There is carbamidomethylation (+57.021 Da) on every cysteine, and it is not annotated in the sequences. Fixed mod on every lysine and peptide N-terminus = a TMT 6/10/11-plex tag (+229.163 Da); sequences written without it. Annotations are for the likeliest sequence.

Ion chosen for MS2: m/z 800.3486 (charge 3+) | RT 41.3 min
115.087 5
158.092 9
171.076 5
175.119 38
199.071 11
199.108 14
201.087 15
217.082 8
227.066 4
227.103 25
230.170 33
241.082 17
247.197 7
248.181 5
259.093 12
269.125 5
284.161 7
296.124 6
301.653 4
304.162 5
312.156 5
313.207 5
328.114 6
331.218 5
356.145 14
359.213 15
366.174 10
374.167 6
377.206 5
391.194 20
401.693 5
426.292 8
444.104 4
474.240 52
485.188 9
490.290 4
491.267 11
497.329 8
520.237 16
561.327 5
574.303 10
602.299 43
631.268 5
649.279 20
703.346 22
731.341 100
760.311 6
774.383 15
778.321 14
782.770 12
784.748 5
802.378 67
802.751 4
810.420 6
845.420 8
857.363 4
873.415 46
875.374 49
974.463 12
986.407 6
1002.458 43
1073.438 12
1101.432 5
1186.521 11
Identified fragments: 158.09 y1-NH3, 175.12 y1, 199.07 ES-H2O internal, 199.11 EP-CO internal, 201.09 EA internal, 217.08 ES internal, 227.10 EP internal, 230.17 tag ion, 241.08 EE-H2O internal, 259.09 EE internal, 304.16 y2, 331.22 a1, 356.15 EPE internal, 359.21 b1, 374.17 y3-NH3, 391.19 y3, 474.24 b2, 485.19 EPEE internal, 520.24 y4, 574.30 a3, 602.30 b3, 631.27 y5-H2O, 649.28 y5, 703.35 a4, 731.34 b4, 760.31 y6-H2O, 774.38 a5, 778.32 y6, 802.38 b5, 845.42 a6, 857.36 y7-H2O, 873.42 b6, 875.37 y7, 974.46 a7, 986.41 y8-H2O, 1002.46 b7, 1073.44 y9-H3PO4, 1186.52 y10-H3PO4
Leading candidate: EDQEAAELLS[Phospho]EPEEESER (very strong, 99%)
Molecular formula: C92[13C]4H153N23[15N]O45P
Precursor mass error: -1.0 ppm
Explained intensity: 84%
Bonds covered: 14 of 17
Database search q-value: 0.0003
Order not fixed by the main ion series: L8-E11

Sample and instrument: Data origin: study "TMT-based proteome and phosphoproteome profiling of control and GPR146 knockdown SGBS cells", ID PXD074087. Taxonomy: Homo sapiens. Sample conditions: strain: SGBS; material: preadipocyte cells; extract: TiO2-enriched phosphopeptides; multiplexed conditions: control and GPR146 knockdown, 3 replicates each. Proteins were digested with trypsin. MS2 spectra: HCD, acquired on Orbitrap Fusion Lumos.